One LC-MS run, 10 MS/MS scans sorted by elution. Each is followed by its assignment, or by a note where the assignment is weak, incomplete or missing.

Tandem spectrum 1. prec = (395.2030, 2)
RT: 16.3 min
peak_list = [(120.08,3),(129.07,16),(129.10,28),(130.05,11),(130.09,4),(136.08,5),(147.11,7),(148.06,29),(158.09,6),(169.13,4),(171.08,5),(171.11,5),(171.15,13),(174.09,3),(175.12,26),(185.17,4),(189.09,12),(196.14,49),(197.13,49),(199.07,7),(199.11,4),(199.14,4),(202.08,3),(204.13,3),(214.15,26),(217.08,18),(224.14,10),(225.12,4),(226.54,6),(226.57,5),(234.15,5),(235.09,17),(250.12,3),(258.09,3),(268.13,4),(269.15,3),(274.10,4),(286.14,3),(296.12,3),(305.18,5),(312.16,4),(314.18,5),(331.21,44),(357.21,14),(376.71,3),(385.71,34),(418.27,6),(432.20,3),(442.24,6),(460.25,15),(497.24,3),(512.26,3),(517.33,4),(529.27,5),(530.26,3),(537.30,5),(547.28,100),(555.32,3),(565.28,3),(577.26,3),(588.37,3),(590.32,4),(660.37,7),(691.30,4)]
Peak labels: nothing assigned
Ranked matches: no peptide assigned

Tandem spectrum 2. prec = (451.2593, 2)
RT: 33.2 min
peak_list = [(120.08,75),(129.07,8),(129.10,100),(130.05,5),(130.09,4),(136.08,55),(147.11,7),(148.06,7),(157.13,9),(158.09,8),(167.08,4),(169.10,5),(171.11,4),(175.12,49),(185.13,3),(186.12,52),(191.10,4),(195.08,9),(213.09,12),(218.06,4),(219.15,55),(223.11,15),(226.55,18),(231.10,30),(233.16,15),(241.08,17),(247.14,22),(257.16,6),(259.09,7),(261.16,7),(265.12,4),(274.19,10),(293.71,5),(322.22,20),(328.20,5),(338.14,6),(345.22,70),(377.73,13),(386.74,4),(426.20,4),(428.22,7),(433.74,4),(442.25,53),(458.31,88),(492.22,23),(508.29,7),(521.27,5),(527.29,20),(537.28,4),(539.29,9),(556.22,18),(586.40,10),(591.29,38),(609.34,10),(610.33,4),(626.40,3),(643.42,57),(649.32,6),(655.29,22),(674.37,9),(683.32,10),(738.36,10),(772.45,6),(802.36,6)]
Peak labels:
m/z 458.31: y4
m/z 345.22: y3
m/z 643.42: y6
m/z 442.25: prec-H2O²⁺
m/z 186.12: int(GK)
m/z 175.12: y1
m/z 231.10: a2
m/z 322.22: y6²⁺
m/z 241.08: b2-H2O
m/z 377.73: y7-H2O²⁺
m/z 274.19: y2
m/z 586.40: y5
m/z 539.29: b5-H2O
m/z 157.13: int(IA-CO)
m/z 158.09: y1-NH3
m/z 259.09: b2
m/z 257.16: y2-NH3
m/z 328.20: y3-NH3
m/z 293.71: y5²⁺
m/z 426.20: b4-H2O
m/z 386.74: y7²⁺
m/z 171.11: int(AV)
m/z 185.13: int(IA)
m/z 626.40: y6-NH3
Ranked matches: {"EEGKIAVR": "99%"}
PTMs: none
Protein: Ribosome-recycling factor (frr, H9U9N7)
Specificity: one end was not made by the enzyme
Order not shown by the fragments: none

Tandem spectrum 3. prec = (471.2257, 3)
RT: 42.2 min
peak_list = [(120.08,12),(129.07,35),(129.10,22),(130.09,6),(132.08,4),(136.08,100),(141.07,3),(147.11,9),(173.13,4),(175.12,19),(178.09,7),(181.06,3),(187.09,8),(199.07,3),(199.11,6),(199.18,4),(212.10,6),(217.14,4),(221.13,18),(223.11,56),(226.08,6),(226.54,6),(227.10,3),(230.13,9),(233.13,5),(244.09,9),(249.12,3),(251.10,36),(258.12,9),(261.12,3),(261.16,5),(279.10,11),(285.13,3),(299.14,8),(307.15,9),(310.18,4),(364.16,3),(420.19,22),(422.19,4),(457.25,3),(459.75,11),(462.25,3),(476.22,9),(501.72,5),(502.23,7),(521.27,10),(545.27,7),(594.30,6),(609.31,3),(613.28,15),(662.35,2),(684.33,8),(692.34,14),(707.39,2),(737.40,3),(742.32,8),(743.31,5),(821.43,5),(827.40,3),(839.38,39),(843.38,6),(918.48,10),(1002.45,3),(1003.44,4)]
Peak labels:
m/z 136.08: imm. Y
m/z 223.11: a2
m/z 251.10: b2
m/z 129.10: y1-H2O
m/z 120.08: imm. F
m/z 459.75: y7²⁺
m/z 918.48: y7
m/z 147.11: y1
m/z 594.30: y4
m/z 130.09: y1-NH3
m/z 821.43: y6
m/z 310.18: y2
m/z 457.25: y3
m/z 609.31: int(PNIHF)
m/z 462.25: int(PNIH)
m/z 707.39: y5
Ranked matches: {"SYENPNIHFYK": "99%"}
PTMs: none
Protein: Ketoreductase domain-containing protein (Ferpe_0221, H9UA29)
Specificity: one end was not made by the enzyme
Order not shown by the fragments: S1-Y2, E3-N4

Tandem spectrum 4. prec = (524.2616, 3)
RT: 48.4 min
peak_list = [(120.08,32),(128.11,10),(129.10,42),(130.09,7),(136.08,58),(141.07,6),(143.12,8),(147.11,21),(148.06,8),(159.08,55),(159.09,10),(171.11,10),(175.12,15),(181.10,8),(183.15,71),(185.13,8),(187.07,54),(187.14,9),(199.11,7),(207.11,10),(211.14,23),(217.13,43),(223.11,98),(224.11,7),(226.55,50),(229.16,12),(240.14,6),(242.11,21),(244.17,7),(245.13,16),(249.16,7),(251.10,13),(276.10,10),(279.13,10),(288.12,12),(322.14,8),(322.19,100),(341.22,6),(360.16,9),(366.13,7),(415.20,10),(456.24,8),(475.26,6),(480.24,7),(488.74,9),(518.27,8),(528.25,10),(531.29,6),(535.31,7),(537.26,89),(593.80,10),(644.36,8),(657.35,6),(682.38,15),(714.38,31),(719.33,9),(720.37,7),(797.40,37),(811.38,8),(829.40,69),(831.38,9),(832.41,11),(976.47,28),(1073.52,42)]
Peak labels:
m/z 537.26: y9²⁺
m/z 829.40: y7
m/z 159.08: a2
m/z 187.07: b2
m/z 1073.52: y9
m/z 129.10: y1-H2O
m/z 120.08: imm. F
m/z 714.38: y6
m/z 976.47: y8
m/z 147.11: y1
m/z 288.12: b3
m/z 415.20: y7²⁺
m/z 171.11: y3²⁺
m/z 593.80: y10²⁺
m/z 488.74: y8²⁺
m/z 360.16: int(PFN(+0.98))
m/z 130.09: y1-NH3
m/z 244.17: y2
m/z 480.24: b5-H2O
m/z 657.35: y5
m/z 341.22: y3
Ranked matches: {"DATPIPFN(+0.98)GC(+57.02)RPPK": "99%"}
PTMs: deamidation on N8 and carbamidomethylation on C10
Protein: Small ribosomal subunit protein uS11 (rpsK, H9UD71)
Order not shown by the fragments: D1-A2, C10-R11

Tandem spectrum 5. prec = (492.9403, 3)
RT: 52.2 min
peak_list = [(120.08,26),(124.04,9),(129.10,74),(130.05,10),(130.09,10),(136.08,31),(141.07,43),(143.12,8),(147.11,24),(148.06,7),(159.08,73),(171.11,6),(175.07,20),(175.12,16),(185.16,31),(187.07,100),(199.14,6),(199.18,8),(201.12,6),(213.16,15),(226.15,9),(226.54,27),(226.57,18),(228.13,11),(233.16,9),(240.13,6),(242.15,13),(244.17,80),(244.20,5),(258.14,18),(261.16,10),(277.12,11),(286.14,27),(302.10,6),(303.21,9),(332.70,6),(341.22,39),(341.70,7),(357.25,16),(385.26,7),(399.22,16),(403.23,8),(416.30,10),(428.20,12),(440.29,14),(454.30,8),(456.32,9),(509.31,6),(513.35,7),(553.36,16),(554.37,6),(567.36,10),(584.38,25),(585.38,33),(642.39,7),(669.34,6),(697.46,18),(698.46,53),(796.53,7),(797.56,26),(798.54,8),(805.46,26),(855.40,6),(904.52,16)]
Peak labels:
m/z 136.08: imm. Y
m/z 805.46: y6
m/z 175.07: a2
m/z 175.12: y1
m/z 904.52: y7
m/z 403.23: y6²⁺
m/z 642.39: y5
m/z 385.26: y3
m/z 513.35: y4
m/z 509.31: y8²⁺
Ranked matches: {"DSSGIIVYEKPLR": "90%"}
PTMs: none
Protein: PEGA domain-containing protein (Ferpe_2034, H9UEY8)
Specificity: one end was not made by the enzyme
Order not shown by the fragments: D1-I5, P11-L12

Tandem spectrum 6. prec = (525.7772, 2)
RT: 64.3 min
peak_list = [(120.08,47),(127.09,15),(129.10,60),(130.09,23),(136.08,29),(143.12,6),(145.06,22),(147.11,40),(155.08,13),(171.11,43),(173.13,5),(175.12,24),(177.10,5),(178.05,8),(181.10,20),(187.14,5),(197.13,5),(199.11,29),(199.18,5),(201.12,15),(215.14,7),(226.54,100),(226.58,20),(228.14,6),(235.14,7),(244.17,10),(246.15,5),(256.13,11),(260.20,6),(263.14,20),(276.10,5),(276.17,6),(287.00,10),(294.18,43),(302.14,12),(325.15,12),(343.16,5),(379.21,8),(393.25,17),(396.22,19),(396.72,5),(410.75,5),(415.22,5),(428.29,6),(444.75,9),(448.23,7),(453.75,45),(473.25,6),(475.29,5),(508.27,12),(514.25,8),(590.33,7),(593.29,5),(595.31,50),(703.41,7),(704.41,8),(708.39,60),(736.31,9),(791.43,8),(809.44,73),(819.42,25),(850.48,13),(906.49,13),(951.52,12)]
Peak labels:
m/z 809.44: y7
m/z 708.39: y6
m/z 129.10: y1-H2O
m/z 595.31: y5
m/z 120.08: imm. F
m/z 453.75: y8²⁺
m/z 171.11: int(PT-CO)
m/z 294.18: y2
m/z 147.11: y1
m/z 199.11: int(PT)
m/z 130.09: y1-NH3
m/z 145.06: b2
m/z 181.10: int(PT-H2O)
m/z 396.22: y7-H2O²⁺
m/z 393.25: y3
m/z 127.09: int(GP-CO)
m/z 201.12: int(LS)
m/z 155.08: int(GP)
m/z 906.49: y8
m/z 508.27: y4
m/z 325.15: b4-H2O
m/z 302.14: int(SDV)
m/z 256.13: int(GPT)
m/z 444.75: y8-H2O²⁺
m/z 514.25: int(PTLSD)
m/z 791.43: y7-H2O
m/z 215.14: int(TL)
m/z 473.25: y9-H2O²⁺
m/z 276.17: y2-H2O
m/z 415.22: int(LSDV)
m/z 187.14: int(TL-CO)
m/z 173.13: int(LS-CO)
m/z 343.16: b4
m/z 197.13: int(TL-H2O)
Ranked matches: {"SGPTLSDVFK": "99%"}
PTMs: none
Protein: Transporter component (Ferpe_0830, H9UBQ3)
Specificity: one end was not made by the enzyme
Order not shown by the fragments: S1-G2

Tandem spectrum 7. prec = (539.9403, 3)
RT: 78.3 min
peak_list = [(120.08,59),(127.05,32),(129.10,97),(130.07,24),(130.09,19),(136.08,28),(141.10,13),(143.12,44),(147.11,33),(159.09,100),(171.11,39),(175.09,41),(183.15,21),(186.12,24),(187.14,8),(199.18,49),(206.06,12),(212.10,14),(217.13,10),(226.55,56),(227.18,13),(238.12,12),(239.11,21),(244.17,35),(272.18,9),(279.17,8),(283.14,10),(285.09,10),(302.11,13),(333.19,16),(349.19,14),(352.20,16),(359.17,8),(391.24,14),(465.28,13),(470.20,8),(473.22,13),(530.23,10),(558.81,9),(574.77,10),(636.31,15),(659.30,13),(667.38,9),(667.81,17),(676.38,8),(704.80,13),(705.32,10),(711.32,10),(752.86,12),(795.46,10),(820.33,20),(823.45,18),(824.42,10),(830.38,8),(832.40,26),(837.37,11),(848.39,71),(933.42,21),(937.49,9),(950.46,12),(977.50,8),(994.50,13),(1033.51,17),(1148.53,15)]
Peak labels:
m/z 159.09: imm. W
m/z 129.10: y1-H2O
m/z 848.39: y6
m/z 143.12: a2
m/z 171.11: b2
m/z 147.11: y1
m/z 130.09: y1-NH3
m/z 667.81: y10²⁺
m/z 1033.51: y8
m/z 333.19: y2
m/z 636.31: y4
m/z 1148.53: y9
m/z 659.30: y10-NH3²⁺
m/z 752.86: y12²⁺
m/z 574.77: y9²⁺
m/z 830.38: y6-H2O
Ranked matches: {"IGLWDGKPDTW(+15.99)WK": "25%", "LGLWDGKPDTW(+15.99)WK": "25%", "IGLWDGKPDTWW(+15.99)K": "20%", "something unlisted": "30%"}

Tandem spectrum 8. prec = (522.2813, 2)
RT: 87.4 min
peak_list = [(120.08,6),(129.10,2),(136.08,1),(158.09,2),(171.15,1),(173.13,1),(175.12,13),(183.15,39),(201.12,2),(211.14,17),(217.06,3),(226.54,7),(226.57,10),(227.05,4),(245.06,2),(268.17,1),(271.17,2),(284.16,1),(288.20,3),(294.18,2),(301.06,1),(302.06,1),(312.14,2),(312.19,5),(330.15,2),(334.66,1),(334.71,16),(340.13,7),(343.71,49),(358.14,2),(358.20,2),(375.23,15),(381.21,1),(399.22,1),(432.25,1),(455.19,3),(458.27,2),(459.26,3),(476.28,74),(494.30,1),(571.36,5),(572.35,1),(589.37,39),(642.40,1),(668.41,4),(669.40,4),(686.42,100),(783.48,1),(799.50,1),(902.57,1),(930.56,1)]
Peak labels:
m/z 686.42: y6
m/z 476.28: y4
m/z 343.71: y6²⁺
m/z 183.15: int(LP-CO)
m/z 589.37: y5
m/z 211.14: int(LP)
m/z 334.71: y6-H2O²⁺
m/z 375.23: y3
m/z 175.12: y1
m/z 340.13: b3-H2O
m/z 571.36: y5-H2O
m/z 312.19: int(TLP)
m/z 669.40: y6-NH3
m/z 227.05: b2-H2O
m/z 217.06: a2
m/z 455.19: b4
m/z 288.20: y2
m/z 459.26: y4-NH3
m/z 358.14: b3
m/z 294.18: int(TLP-H2O)
m/z 245.06: b2
m/z 158.09: y1-NH3
m/z 458.27: y4-H2O
m/z 358.20: y3-NH3
m/z 201.12: int(SI)
m/z 330.15: a3
m/z 271.17: y2-NH3
m/z 399.22: int(PLTS)
m/z 799.50: y7
m/z 173.13: int(SI-CO)
Ranked matches: {"C(+39.99)TLPLTSIR": "75%", "something unlisted": "25%"}

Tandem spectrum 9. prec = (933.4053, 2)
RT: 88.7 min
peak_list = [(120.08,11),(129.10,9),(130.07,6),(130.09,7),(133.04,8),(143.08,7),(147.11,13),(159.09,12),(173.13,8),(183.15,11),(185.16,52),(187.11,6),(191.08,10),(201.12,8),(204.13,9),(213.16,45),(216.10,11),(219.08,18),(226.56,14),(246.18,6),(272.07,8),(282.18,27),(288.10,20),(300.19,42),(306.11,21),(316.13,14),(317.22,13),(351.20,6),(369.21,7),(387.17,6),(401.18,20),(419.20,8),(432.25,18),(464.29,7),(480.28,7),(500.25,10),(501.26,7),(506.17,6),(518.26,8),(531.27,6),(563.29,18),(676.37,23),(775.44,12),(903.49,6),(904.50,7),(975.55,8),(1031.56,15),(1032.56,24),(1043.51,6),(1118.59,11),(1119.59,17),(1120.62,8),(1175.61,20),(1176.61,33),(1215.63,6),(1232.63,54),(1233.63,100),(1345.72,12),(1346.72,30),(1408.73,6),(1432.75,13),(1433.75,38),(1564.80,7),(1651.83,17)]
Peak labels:
m/z 300.19: y3-NH3
m/z 676.37: y6-H2O
m/z 316.13: b2
m/z 147.11: y1
m/z 317.22: y3
m/z 159.09: imm. W
m/z 120.08: imm. F
m/z 129.10: y1-H2O
m/z 204.13: y2
m/z 133.04: imm. C(cam)
m/z 480.28: y4
m/z 130.09: y1-NH3
m/z 187.11: y2-NH3
m/z 1043.51: y9
Ranked matches: {"WEFEC(+57.02)ADAYDVYLGK": "90%"}
PTMs: carbamidomethylation on C5
Protein: Fibronectin type-III domain-containing protein (Ferpe_1845, H9UEF3)
Specificity: one end was not made by the enzyme
Order not shown by the fragments: W1-E2, F3-A6, D7-V11

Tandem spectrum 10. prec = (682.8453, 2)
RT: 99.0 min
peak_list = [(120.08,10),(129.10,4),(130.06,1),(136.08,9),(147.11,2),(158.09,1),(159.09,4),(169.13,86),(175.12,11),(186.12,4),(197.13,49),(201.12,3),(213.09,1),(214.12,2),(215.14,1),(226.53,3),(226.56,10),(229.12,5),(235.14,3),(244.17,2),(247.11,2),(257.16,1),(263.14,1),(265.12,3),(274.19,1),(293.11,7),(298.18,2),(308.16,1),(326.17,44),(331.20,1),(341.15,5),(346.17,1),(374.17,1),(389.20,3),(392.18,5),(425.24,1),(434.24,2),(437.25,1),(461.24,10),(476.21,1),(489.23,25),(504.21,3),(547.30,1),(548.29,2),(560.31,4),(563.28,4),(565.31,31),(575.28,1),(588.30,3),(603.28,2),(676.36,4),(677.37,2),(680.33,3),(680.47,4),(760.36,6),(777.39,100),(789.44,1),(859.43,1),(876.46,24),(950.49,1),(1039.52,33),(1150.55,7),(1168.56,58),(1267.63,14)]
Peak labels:
m/z 777.39: y6
m/z 169.13: a2
m/z 1168.56: y9
m/z 197.13: b2
m/z 326.17: b3
m/z 1039.52: y8
m/z 565.31: y4
m/z 489.23: b4
m/z 876.46: y7
m/z 1267.63: y10
m/z 175.12: y1
m/z 461.24: a4
m/z 136.08: imm. Y
m/z 1150.55: y9-H2O
m/z 293.11: int(EY)
m/z 760.36: y6-NH3
m/z 229.12: int(VE)
m/z 392.18: int(VEY)
m/z 341.15: int(PDQ)
m/z 560.31: a5
m/z 504.21: int(PDQY)
m/z 588.30: b5
m/z 201.12: int(VE-CO)
m/z 680.33: y5
m/z 389.20: y6²⁺
m/z 235.14: int(YV-CO)
m/z 265.12: int(EY-CO)
m/z 603.28: int(PDQYV)
m/z 298.18: a3
m/z 548.29: y4-NH3
m/z 547.30: y4-H2O
m/z 274.19: y2
m/z 158.09: y1-NH3
m/z 263.14: int(YV)
m/z 437.25: y3
m/z 213.09: int(PD)
m/z 859.43: y7-NH3
m/z 257.16: y2-NH3
m/z 374.17: int(VEY-H2O)
m/z 308.16: b3-H2O
Ranked matches: {"PVEYVPDQYVR": "99%"}
PTMs: none
Protein: ABC-type dipeptide transport system, periplasmic component (Ferpe_1837, H9UEE5)
Specificity: one end was not made by the enzyme
Order not shown by the fragments: none

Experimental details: Sampled organism(s): Fervidobacterium pennivorans DSM 9078. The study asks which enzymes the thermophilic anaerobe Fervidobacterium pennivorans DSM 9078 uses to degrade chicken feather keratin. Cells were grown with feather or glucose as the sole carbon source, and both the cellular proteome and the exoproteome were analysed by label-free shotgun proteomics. Experimental condition: strain: DSM 9078; genome: CP003260. The digesting enzyme was trypsin. Which instrument? Orbitrap Exploris 480.